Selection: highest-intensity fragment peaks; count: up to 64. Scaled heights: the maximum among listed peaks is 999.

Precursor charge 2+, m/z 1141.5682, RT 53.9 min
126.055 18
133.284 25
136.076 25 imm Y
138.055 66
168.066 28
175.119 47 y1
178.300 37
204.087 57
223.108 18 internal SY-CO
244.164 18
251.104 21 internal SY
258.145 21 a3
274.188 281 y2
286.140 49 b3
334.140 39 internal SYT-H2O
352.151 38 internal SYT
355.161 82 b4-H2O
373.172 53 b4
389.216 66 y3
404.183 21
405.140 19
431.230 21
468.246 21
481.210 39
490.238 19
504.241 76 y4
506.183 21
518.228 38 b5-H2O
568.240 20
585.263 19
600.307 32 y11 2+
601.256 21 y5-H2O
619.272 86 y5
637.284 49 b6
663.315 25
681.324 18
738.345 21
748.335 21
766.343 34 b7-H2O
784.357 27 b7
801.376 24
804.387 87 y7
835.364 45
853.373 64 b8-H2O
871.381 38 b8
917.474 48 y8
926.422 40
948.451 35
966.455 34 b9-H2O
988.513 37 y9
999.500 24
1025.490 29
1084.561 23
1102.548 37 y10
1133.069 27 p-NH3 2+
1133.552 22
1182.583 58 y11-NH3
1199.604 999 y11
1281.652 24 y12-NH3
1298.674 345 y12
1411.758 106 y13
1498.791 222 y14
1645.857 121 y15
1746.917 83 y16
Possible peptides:
1. DGISYTFSIVPNALGKDDDVR (99%)
Mods: none
Formula: C100H156N26O35
Monoisotopic mass: 2281.1226 Da
Mass error: -0.3 ppm
Matched intensity: 82%
Cleavages seen: 17 of 20
Residues whose order the peaks leave open: D1-I3, G15-K16

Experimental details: Protein digestion was performed with trypsin. Instrument and fragmentation method: Orbitrap Fusion Lumos, HCD.